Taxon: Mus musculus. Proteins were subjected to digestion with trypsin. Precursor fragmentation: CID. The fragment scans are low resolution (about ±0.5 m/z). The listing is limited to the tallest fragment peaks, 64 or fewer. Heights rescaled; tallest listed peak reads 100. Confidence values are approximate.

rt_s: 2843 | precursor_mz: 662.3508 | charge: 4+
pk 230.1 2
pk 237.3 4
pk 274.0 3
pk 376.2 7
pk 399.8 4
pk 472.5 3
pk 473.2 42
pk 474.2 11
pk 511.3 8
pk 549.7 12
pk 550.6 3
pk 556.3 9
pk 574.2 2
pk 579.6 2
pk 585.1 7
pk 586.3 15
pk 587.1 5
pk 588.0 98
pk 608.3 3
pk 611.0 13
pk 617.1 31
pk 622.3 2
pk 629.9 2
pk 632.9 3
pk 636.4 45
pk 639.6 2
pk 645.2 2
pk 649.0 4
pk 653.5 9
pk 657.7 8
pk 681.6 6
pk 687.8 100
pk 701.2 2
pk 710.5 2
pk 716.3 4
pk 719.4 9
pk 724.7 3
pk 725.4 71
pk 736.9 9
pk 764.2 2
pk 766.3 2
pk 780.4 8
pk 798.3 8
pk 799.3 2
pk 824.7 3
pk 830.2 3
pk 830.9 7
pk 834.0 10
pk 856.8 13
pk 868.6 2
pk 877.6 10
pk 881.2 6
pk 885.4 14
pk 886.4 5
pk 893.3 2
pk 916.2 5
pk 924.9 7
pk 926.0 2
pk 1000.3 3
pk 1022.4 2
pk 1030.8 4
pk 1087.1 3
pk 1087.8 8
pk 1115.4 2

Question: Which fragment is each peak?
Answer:
ion	m/z
y1	376.2
y5++	399.8
y2	473.2
y2 13C	474.2
b8+++	511.3
y10+++	556.3
y3	586.3
y3 13C	587.1
b10+++ or b7++	588.0
b11+++	617.1
precursor-H2O++++	657.7
b13+++	687.8
y14-H2O+++ or b14-H2O+++	719.4
y14+++ or b14+++	725.4
y9++	736.9
b8++	766.3
y5	798.3
y5 13C	799.3
y10++	834.0
y11++	877.6
y6	885.4
y6 13C	886.4
b5	893.3
y7	1000.3
b13++	1030.8
y14++ or b14++	1087.8
y8	1115.4

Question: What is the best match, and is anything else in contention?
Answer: (+229.16)-NEC(+57.02)FLSH(+57.02)K(+229.16)DDSPDLPK(+229.16) - 90%

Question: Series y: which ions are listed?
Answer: y1, y2, y3, y5, y6, y7, y8, y9, y10 and y11.

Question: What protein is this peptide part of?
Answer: Albumin (ALB, P02769, Bos taurus), residues 123 to 138.

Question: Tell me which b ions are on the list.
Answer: b5, b8, b11 and b13.

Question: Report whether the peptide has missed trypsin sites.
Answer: Cleavage did not occur after K8; the total is 1.